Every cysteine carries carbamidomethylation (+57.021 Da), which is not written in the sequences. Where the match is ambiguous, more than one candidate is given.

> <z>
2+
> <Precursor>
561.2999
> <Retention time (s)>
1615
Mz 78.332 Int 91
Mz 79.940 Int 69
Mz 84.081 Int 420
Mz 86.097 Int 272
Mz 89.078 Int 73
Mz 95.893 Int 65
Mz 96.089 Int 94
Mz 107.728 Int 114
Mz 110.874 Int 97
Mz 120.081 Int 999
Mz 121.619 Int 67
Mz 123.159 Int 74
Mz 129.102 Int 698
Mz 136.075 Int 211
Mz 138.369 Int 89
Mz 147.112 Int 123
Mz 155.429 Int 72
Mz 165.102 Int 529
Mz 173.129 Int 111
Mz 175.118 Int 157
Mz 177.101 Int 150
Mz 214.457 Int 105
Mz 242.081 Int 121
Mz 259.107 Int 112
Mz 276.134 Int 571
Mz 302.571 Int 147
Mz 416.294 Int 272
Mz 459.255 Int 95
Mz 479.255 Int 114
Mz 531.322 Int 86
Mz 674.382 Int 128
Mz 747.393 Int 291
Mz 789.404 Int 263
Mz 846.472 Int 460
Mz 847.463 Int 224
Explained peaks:
147.112 → y1 +K
416.294 → y3 +LR
531.322 → y4 +D
747.393 → y6 +TD
846.472 → y7 +V
276.134 → b2 +FQ
129.102 → y1-H2O
479.255 → y8-NH3++
259.107 → b2-NH3
84.081 → Imm-K-NH3
86.097 → Imm-L/I
120.081 → Imm-F
Candidate: FQVTDDLRK
P(correct): 98%
Modifications: none | Elemental formula: C49H80N14O16 | Bonds covered: 5 of 8 | Protein: Lysine--tRNA ligase (ASPBRDRAFT_36867, A0A1L9V152) | Organism: Aspergillus brasiliensis | Precursor neutral mass: 1120.585 Da | Order not fixed by the main ion series: F1-Q2, T4-D5, L7-R8

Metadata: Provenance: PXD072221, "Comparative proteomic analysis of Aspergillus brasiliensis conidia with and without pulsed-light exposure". The sample originates from Aspergillus brasiliensis CBS 101740. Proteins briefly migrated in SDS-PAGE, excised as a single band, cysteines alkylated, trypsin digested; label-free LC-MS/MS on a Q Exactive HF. Sample conditions: strain: CBS 101740; material: conidia; treatment: pulsed light; dose: 1.24 J/cm2. The digest was prepared with trypsin. Tandem mass spectra were obtained on Q Exactive HF.